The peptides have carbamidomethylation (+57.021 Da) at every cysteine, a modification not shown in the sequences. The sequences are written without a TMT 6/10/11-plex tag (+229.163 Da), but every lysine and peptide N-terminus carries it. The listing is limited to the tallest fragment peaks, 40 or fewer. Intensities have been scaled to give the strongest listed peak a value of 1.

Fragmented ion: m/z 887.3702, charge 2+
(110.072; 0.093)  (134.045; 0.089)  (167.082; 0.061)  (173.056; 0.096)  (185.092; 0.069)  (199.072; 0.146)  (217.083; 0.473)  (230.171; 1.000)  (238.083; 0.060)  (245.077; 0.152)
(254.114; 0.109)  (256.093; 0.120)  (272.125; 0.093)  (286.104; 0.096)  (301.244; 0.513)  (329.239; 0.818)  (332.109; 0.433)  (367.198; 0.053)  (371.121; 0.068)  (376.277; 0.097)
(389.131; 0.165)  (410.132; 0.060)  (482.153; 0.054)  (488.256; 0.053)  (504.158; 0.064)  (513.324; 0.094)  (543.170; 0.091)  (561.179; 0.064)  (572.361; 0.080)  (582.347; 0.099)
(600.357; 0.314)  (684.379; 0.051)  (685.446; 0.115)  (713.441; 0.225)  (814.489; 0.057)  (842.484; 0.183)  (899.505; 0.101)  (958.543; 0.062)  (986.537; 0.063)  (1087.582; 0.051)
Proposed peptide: VPSSLEGSEGDGDT(ph)D
Confidence: 99%
Calculated mass: 1772.7192 Da; Share of listed intensity explained: 81%; Bonds covered: 8 of 14; Protein match: Pseudouridylate synthase 1 homolog (Pus1, Q9WU56); Protein positions: 409-423; Protein's organism: Mus musculus; Neutral mass: 1772.726 Da; Order not shown by the fragments: P2-S3, E9-T14
Assigned peaks: 134.05 (y1) | 167.08 (PS-H2O internal) | 173.06 (GD internal) | 185.09 (PS internal) | 217.08 (y2-H3PO4) | 230.17 (intact tag) | 254.11 (PSS-H2O internal) | 272.13 (PSS internal) | 301.24 (a1) | 329.24 (b1) | 332.11 (y3-H3PO4) | 389.13 (y4-H3PO4) | 504.16 (y5-H3PO4) | 513.32 (b3) | 561.18 (y6-H3PO4) | 572.36 (a4) | 582.35 (b4-H2O) | 600.36 (b4) | 685.45 (a5) | 713.44 (b5) | 814.49 (a6) | 842.48 (b6) | 899.51 (b7) | 958.54 (a8) | 986.54 (b8)

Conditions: The sample was sourced from Mus musculus. Recorded for this sample: strain: C57BL/6J; material: pancreatic islets.